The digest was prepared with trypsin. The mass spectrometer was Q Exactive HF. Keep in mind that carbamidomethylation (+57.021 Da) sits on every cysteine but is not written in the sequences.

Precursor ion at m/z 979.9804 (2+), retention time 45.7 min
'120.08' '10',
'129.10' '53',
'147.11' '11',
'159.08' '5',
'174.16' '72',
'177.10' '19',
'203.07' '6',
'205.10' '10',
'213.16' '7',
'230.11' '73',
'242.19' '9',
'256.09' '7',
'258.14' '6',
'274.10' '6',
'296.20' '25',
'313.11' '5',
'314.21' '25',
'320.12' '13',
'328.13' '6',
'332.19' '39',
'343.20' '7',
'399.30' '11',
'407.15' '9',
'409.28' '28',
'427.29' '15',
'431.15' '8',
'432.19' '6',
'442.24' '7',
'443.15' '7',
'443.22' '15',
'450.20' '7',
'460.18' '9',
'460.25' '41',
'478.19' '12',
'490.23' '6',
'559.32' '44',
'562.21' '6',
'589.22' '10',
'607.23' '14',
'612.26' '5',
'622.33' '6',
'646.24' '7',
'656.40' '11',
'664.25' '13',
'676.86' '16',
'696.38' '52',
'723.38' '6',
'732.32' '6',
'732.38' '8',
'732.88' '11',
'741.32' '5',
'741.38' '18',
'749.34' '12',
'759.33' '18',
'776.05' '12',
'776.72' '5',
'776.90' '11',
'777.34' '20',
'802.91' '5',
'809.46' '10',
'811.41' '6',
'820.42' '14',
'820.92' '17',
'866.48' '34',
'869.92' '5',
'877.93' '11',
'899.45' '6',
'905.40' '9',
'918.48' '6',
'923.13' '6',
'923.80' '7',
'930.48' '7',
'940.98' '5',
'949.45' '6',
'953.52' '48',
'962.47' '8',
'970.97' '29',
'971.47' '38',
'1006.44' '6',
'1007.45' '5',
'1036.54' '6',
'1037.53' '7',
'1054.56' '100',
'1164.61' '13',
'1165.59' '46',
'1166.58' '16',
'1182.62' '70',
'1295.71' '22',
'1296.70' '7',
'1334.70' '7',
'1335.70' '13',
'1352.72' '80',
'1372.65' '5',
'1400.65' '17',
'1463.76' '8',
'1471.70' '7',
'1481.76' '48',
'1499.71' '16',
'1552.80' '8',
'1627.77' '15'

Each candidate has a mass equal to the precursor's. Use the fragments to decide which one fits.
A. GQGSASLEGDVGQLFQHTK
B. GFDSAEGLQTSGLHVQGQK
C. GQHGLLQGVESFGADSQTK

B, sequence GFDSAEGLQTSGLHVQGQK. b and y ions matched: 1 for A, 31 for B and 1 for C.

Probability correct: 99%
Ion assignments: 147.11: y1 | 332.19: y3 | 460.25: y4 | 559.32: y5 | 696.38: y6 | 809.46: y7 | 866.48: y8 | 953.52: y9 | 1054.56: y10 | 1182.62: y11 | 1295.71: y12 | 1352.72: y13 | 676.86: y13++ | 1481.76: y14 | 741.38: y14++ | 1552.80: y15 | 776.90: y15++ | 820.42: y16++ | 877.93: y17++ | 205.10: b2 | 320.12: b3 | 407.15: b4 | 478.19: b5 | 607.23: b6 | 664.25: b7 | 777.34: b8 | 905.40: b9 | 1006.44: b10 | 1400.65: b14 | 1499.71: b15 | 1627.77: b16 | 129.10: y1-H2O | 258.14: y2-NH3 | 442.24: y4-H2O | 443.22: y4-NH3 | 1037.53: y10-NH3 | 1164.61: y11-H2O | 1165.59: y11-NH3 | 1335.70: y13-NH3 | 1463.76: y14-H2O | 732.38: y14-H2O++ | 811.41: y16-H2O++ | 460.18: b5-H2O | 589.22: b6-H2O | 646.24: b7-H2O | 759.33: b8-H2O | 177.10: a2 | 450.20: a5 | 749.34: a8 | 1372.65: a14 | 970.97: p-H2O++ | 971.47: p-NH3++ | 159.08: int. SA | 203.07: int. DS | 230.11: int. QT | 256.09: int. DSA-H2O | 274.10: int. DSA | 343.20: int. LQT | 120.08: immonium F | 732.88: y14-H2O++ isotope | 820.92: y16++ isotope